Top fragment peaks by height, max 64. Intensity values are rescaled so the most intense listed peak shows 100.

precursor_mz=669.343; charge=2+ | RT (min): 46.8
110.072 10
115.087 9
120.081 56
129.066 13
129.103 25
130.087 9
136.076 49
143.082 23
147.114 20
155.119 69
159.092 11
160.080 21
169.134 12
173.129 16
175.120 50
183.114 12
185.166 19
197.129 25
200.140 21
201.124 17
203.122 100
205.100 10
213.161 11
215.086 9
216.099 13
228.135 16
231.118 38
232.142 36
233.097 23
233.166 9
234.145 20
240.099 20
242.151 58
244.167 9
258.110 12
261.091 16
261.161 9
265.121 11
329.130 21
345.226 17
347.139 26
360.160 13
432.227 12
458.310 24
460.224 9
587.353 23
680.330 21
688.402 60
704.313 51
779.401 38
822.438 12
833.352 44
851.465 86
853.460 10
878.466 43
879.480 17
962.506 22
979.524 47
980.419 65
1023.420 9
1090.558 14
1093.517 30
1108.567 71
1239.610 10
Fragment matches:
- 129.103: y1-H2O
- 130.087: y1-NH3
- 147.114: y1
- 205.100: a2
- 215.086: b2-H2O
- 233.097: b2
- 234.145: y2
- 329.130: b3-H2O
- 347.139: b3
- 432.227: a4
- 460.224: b4
- 680.330: y6
- 779.401: y7
- 878.466: y8
Likeliest peptide: MTNIVVSDMISK [fairly confident]
Mods: none
Monoisotopic mass: 1336.6731 Da
Explained intensity: 17%
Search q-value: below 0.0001
Probably mixed in: AAVLFEGGNWDR, charge 2, m/z 667.83; its peaks: b2 143.082, y1 175.120, b3 242.151, y6 704.313, y7 833.352, y8 980.419, y9 1093.517

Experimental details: Protein cleavage by trypsin. Fragmented using HCD.